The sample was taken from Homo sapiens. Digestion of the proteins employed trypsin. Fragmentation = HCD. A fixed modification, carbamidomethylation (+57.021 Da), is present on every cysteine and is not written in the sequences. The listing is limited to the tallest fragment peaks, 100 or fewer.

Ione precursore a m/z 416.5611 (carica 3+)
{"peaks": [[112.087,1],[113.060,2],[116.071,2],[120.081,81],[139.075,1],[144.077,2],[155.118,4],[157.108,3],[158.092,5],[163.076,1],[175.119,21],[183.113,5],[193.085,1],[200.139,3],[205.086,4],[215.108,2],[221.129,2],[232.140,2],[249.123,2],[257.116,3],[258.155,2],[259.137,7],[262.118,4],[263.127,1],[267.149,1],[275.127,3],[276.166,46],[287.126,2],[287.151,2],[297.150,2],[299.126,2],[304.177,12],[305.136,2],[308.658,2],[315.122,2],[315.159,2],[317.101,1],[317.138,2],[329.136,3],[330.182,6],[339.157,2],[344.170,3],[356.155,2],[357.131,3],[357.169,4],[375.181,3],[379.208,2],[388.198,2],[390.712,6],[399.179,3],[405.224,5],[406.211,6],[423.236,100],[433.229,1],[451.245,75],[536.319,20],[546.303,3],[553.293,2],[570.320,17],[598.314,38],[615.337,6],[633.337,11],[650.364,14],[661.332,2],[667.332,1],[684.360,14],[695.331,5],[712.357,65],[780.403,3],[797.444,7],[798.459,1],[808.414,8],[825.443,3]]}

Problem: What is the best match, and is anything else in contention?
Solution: RFFFNIFTR
Probability correct: 99%
Runners-up: none in contention

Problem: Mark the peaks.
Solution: 112.09 = immonium R-NH3, 120.08 = immonium F, 144.08 = b2-NH3++, 157.11 = y1-H2O, 158.09 = y1-NH3, 175.12 = y1, 221.13 = internal-FT-CO, 249.12 = internal-FT, 258.16 = y2-H2O, 259.14 = y2-NH3, 262.12 = internal-FN, 276.17 = y2, 287.15 = b2-NH3, 304.18 = b2, 405.22 = y3-H2O, 406.21 = y3-NH3, 423.24 = y3, 451.25 = b3, 536.32 = y4, 570.32 = a4, 598.31 = b4, 633.34 = y5-NH3, 650.36 = y5, 684.36 = a5, 695.33 = b5-NH3, 712.36 = b5, 780.40 = y6-NH3, 797.44 = a6, 808.41 = b6-NH3, 825.44 = b6

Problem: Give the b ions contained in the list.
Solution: b2, b3, b4, b5 and b6.

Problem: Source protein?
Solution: Tissue factor pathway inhibitor (TFPI, P10646), residues 69 to 77.

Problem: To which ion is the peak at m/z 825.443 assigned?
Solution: The ion at m/z 825.443 is b6, corresponding to the first 6 residues (RFFFNI), charge 1+.